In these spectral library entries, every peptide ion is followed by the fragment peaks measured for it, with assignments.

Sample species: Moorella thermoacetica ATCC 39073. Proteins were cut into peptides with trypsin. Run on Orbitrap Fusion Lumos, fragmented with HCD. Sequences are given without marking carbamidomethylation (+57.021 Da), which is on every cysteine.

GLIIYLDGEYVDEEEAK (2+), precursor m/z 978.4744
Peak: 129.103 / 74 (y1-H2O)
Peak: 136.076 / 227 (Imm-Y)
Peak: 143.119 / 185 (a2)
Peak: 147.114 / 63 (y1)
Peak: 171.113 / 209 (b2)
Peak: 175.120 / 64
Peak: 178.248 / 663
Peak: 199.181 / 98 (internal LI-CO)
Peak: 201.125 / 63 (y2-NH3)
Peak: 215.140 / 92
Peak: 218.151 / 119 (y2)
Peak: 227.177 / 101 (internal LI)
Peak: 239.177 / 162
Peak: 243.136 / 189
Peak: 245.077 / 73 (internal DE)
Peak: 249.159 / 280 (internal IY-CO)
Peak: 259.094 / 74 (internal EE)
Peak: 277.157 / 154 (internal IY)
Peak: 284.197 / 999 (b3)
Peak: 302.099 / 87 (internal DGE)
Peak: 326.174 / 60
Peak: 329.186 / 150 (y3-H2O)
Peak: 334.177 / 207
Peak: 347.194 / 79 (y3)
Peak: 352.263 / 71
Peak: 369.288 / 81 (a4)
Peak: 374.121 / 65 (internal DEE)
Peak: 390.239 / 61 (internal IIY)
Peak: 397.282 / 232 (b4)
Peak: 402.242 / 158
Peak: 419.268 / 181
Peak: 425.243 / 69
Peak: 439.260 / 74
Peak: 447.154 / 63
Peak: 447.263 / 236
Peak: 465.167 / 67
Peak: 476.233 / 231 (y4)
Peak: 515.324 / 75
Peak: 517.301 / 67
Peak: 532.351 / 92 (a5)
Peak: 560.346 / 108 (b5)
Peak: 605.276 / 273 (y5)
Peak: 616.379 / 59
Peak: 628.395 / 63
Peak: 720.303 / 372 (y6)
Peak: 741.306 / 66
Peak: 819.384 / 205 (y7)
Peak: 878.503 / 73
Peak: 879.001 / 119
Peak: 879.486 / 68
Peak: 974.542 / 93
Peak: 982.433 / 241 (y8)
Peak: 983.449 / 137
Peak: 1111.488 / 73 (y9)
Peak: 1130.635 / 99
Peak: 1168.500 / 407 (y10)
Peak: 1283.530 / 474 (y11)
Peak: 1284.514 / 208
Peak: 1301.706 / 77
Peak: 1345.723 / 64
Peak: 1396.610 / 329 (y12)
Peak: 1402.762 / 137
Peak: 1559.678 / 277 (y13)
Peak: 1672.747 / 78 (y14)
Match confidence: 99%

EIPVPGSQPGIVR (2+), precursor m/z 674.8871
Peak: 120.081 / 36
Peak: 145.097 / 63
Peak: 155.082 / 19
Peak: 169.134 / 178
Peak: 173.092 / 102
Peak: 175.120 / 42 (y1)
Peak: 178.248 / 28
Peak: 185.092 / 39
Peak: 197.128 / 94
Peak: 212.103 / 19
Peak: 215.139 / 110 (a2)
Peak: 219.149 / 14
Peak: 221.128 / 27
Peak: 238.118 / 18
Peak: 243.134 / 42 (b2)
Peak: 249.123 / 41
Peak: 256.129 / 50
Peak: 274.139 / 25
Peak: 302.150 / 24
Peak: 314.149 / 16
Peak: 320.162 / 15
Peak: 321.162 / 17
Peak: 322.176 / 32 (b3-H2O)
Peak: 330.181 / 15
Peak: 332.161 / 66
Peak: 339.166 / 49
Peak: 340.189 / 32 (b3)
Peak: 348.193 / 17
Peak: 350.171 / 21
Peak: 357.177 / 61
Peak: 364.706 / 35
Peak: 370.173 / 31 (internal PGSQ)
Peak: 403.195 / 25
Peak: 431.229 / 15
Peak: 446.754 / 31 (y9-H2O++)
Peak: 455.759 / 407 (y9++)
Peak: 459.225 / 15
Peak: 468.224 / 17
Peak: 475.242 / 16
Peak: 486.235 / 62
Peak: 494.263 / 15
Peak: 504.245 / 55
Peak: 518.268 / 35
Peak: 522.255 / 18
Peak: 541.346 / 101 (y5)
Peak: 585.301 / 30
Peak: 603.313 / 30
Peak: 631.355 / 23
Peak: 665.766 / 18
Peak: 669.406 / 17 (y6)
Peak: 682.388 / 75
Peak: 710.397 / 24
Peak: 711.380 / 48
Peak: 728.405 / 999
Peak: 756.437 / 33 (y7)
Peak: 813.459 / 69 (y8)
Peak: 827.474 / 233
Peak: 910.511 / 647 (y9)
Peak: 974.542 / 169
Peak: 992.552 / 40 (y10-NH3)
Peak: 1009.586 / 22 (y10)
Peak: 1075.590 / 101 (b11)
Peak: 1106.631 / 130 (y11)
Peak: 1176.638 / 54
Match confidence: 90%

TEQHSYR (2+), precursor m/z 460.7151
Peak: 110.072 / 116 (Imm-H)
Peak: 140.071 / 93
Peak: 158.093 / 23 (y1-NH3)
Peak: 159.077 / 31
Peak: 168.066 / 54
Peak: 170.045 / 26
Peak: 175.119 / 185 (y1)
Peak: 178.251 / 184
Peak: 185.092 / 103
Peak: 203.103 / 620 (a2)
Peak: 204.134 / 21
Peak: 213.087 / 29 (b2-H2O)
Peak: 220.119 / 22
Peak: 221.103 / 54
Peak: 225.098 / 39 (internal HS)
Peak: 231.098 / 335 (b2)
Peak: 240.098 / 58 (b4-NH3++)
Peak: 248.117 / 37
Peak: 249.098 / 98
Peak: 258.109 / 28 (internal EQ)
Peak: 266.125 / 33 (internal QH)
Peak: 272.635 / 34 (y4-H2O++)
Peak: 281.640 / 244 (y4++)
Peak: 321.157 / 19 (y2-NH3)
Peak: 327.660 / 23
Peak: 328.152 / 125
Peak: 336.131 / 32
Peak: 336.664 / 535 (y5-H2O++)
Peak: 337.157 / 584 (y5-NH3++)
Peak: 338.183 / 165 (y2)
Peak: 341.147 / 34 (b3-H2O)
Peak: 345.669 / 112 (y5++)
Peak: 359.155 / 65 (b3)
Peak: 392.181 / 43
Peak: 392.672 / 138
Peak: 401.186 / 331 (y6-H2O++)
Peak: 408.189 / 24 (y3-NH3)
Peak: 410.191 / 155 (y6++)
Peak: 415.183 / 29
Peak: 420.693 / 25
Peak: 421.185 / 25
Peak: 425.215 / 680 (y3)
Peak: 433.698 / 87
Peak: 434.193 / 46
Peak: 438.703 / 45
Peak: 442.706 / 21
Peak: 443.226 / 58
Peak: 451.709 / 215 (prec-H2O++)
Peak: 452.205 / 139 (prec-NH3++)
Peak: 468.219 / 51 (a4)
Peak: 496.215 / 34 (b4)
Peak: 544.266 / 43 (y4-H2O)
Peak: 545.246 / 57 (y4-NH3)
Peak: 562.273 / 999 (y4)
Peak: 565.237 / 25 (b5-H2O)
Peak: 583.248 / 33 (b5)
Peak: 655.297 / 29
Peak: 656.284 / 21
Peak: 672.322 / 99 (y5-H2O)
Peak: 673.307 / 269 (y5-NH3)
Peak: 690.332 / 928 (y5)
Peak: 718.323 / 31
Peak: 802.350 / 34 (y6-NH3)
Peak: 819.376 / 112 (y6)
Match confidence: 99%